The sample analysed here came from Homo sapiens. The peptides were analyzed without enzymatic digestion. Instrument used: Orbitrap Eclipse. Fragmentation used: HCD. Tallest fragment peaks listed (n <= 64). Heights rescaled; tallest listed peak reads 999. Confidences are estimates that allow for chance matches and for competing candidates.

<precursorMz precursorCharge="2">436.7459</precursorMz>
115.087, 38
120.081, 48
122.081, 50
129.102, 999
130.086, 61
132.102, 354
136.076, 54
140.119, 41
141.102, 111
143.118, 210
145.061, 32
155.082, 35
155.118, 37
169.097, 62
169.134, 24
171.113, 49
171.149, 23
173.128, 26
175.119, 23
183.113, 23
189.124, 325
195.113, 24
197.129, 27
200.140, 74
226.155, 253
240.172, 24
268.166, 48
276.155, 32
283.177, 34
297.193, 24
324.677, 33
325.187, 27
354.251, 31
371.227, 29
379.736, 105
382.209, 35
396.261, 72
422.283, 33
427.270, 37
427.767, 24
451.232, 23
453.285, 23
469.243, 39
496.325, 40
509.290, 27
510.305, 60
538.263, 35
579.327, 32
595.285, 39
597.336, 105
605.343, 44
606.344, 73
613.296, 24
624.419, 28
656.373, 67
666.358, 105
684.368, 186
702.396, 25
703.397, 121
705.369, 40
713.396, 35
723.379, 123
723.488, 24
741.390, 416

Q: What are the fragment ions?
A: y1 +L = 132.102; y2 +G = 189.124; y3 +S = 276.155; b2 +KP = 226.155; b3 +G = 283.177; b4 +L = 396.261; b5 +G = 453.285; b6 +G = 510.305; b7 +S = 597.336; b8 +S = 684.368; b9 +G = 741.390; y2-H2O = 171.113; b7-H2O = 579.327; b8-H2O = 666.358; b9-H2O = 723.379; a8 = 656.373; a9 = 713.396; internal-PGL = 268.166; internal-PGLG = 325.187; internal-PGLGG = 382.209; internal-PGLGGS = 469.243

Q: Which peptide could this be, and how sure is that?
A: KPGLGGSSGL
Conf.: near certain, 99%
Other possibilities: -

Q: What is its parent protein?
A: Methylated-DNA--protein-cysteine methyltransferase (MGMT, P16455), residues 178 to 187.

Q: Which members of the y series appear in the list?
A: y1, y2 and y3.

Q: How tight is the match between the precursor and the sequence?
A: Calculation gives m/z 436.7454, hence an error of +1.0 ppm.